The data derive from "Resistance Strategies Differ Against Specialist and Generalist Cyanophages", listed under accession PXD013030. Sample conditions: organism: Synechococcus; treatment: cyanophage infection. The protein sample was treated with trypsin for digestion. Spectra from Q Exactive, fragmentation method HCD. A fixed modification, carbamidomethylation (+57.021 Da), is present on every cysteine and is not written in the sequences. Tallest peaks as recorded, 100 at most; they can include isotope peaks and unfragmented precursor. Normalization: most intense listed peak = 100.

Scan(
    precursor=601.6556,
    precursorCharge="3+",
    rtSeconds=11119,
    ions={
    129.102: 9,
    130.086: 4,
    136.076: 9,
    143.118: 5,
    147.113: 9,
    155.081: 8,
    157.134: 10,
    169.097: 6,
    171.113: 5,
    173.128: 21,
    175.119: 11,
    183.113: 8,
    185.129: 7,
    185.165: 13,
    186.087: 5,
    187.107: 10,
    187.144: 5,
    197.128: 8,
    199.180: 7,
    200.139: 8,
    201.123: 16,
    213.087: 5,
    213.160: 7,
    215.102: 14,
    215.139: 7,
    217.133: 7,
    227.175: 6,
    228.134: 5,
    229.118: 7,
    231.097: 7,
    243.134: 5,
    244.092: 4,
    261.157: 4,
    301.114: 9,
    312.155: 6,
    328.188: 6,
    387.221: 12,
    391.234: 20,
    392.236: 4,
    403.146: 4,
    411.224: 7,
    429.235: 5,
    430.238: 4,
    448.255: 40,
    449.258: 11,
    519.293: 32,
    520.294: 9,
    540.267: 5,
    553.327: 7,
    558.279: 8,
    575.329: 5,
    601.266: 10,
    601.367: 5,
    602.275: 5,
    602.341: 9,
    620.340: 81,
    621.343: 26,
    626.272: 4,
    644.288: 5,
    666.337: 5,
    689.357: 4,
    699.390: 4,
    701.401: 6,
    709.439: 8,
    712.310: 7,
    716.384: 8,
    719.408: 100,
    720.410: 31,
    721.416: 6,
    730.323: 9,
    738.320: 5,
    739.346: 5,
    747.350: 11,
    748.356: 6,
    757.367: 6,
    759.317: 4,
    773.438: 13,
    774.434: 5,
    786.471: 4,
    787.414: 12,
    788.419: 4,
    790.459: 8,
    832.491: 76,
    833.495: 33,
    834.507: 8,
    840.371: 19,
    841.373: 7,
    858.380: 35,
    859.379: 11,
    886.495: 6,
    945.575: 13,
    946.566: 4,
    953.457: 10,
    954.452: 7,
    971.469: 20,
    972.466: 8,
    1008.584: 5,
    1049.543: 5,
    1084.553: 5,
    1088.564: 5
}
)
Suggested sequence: VDLTEGDQILVTAGPFK
Posterior probability: 0.99
Modifications: none; Formula: C81H131N19O27; Monoisotopic mass: 1801.9462 Da; Intensity explained: 73%; Bonds covered: 13 of 16; Precursor neutral mass: 1801.945 Da; Order not fixed by the main ion series: V1-D2, G6-D7, P15-F16
Labelled peaks:
129.102,y1-H2O
130.086,y1-NH3
147.113,y1
155.081,internal-GP
173.128,internal-VT-CO
183.113,internal-VT-H2O
185.165,internal-LV-CO
187.107,a2
187.144,internal-LT-CO
197.128,internal-LT-H2O
199.180,internal-IL-CO
201.123,internal-VT
213.087,internal-TE-H2O
213.160,internal-LV
215.102,b2
215.139,internal-LT
227.175,internal-IL
229.118,internal-DL
231.097,internal-TE
244.092,internal-DQ
301.114,internal-GDQ
328.188,b3
391.234,y3
392.236,y3 iso1
403.146,internal-TEGD
411.224,b4-H2O
429.235,b4
448.255,y4
449.258,y4 iso1
519.293,y5
520.294,y5 iso1
540.267,b5-H2O
558.279,b5
620.340,y6
621.343,y6 iso1
701.401,y7-H2O
712.310,b7-H2O
719.408,y7
720.410,y7 iso1
721.416,y7 iso2
730.323,b7
832.491,y8
833.495,y8 iso1
840.371,b8-H2O
841.373,b8-H2O iso1
858.380,b8
859.379,b8 iso1
945.575,y9
953.457,b9-H2O
971.469,b9
972.466,b9 iso1
1084.553,b10